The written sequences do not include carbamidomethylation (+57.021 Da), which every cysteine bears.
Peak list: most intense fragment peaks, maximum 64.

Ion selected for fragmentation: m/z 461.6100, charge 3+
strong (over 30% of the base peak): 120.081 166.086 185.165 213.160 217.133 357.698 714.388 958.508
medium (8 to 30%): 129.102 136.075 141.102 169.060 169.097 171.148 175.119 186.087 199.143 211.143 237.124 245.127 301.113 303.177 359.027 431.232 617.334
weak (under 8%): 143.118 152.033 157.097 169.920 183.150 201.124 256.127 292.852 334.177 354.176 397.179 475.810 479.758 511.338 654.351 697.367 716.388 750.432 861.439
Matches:
1. LVVLPFPGKEQR (very strong)
PTMs: none; Molecular formula: C65H107N17O16; Precursor error: +0.0 ppm; Share of listed intensity explained: 72%; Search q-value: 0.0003; Protein: Fetuin-B (Fetub, Q9QX79); Order taken from the database: L1-V2, V3-L4, G8-E10
Assignments: 175.119: y1 | 303.177: y2 | 617.334: y5 | 714.388: y6 | 357.698: y6(2+) | 431.232: y7(2+) | 958.508: y8 | 479.758: y8(2+) | 213.160: b2 | 697.367: y6-17 | 185.165: a2 | 171.148: internal-VV-28 | 183.150: internal-LP-28 | 199.143: internal-VV | 211.143: internal-LP | 217.133: internal-PF-28 | 245.127: internal-PF | 120.081: imm. F

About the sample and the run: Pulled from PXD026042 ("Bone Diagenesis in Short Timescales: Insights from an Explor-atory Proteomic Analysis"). organism=Rattus rattus. Exploratory bottom-up proteomics of rat limb bones to see how post-mortem conditions affect bone protein decay over short forensic timescales. Whole carcasses and excised fleshed limbs were exposed on a plastic surface, and defleshed bones were buried in soil. Samples were retrieved at intervals over 28 weeks, with 0-week controls. Sample details: material: limb bone; extract: acid-insoluble guanidine hydrochloride extract. Digest: trypsin. Recorded on Q Exactive HF.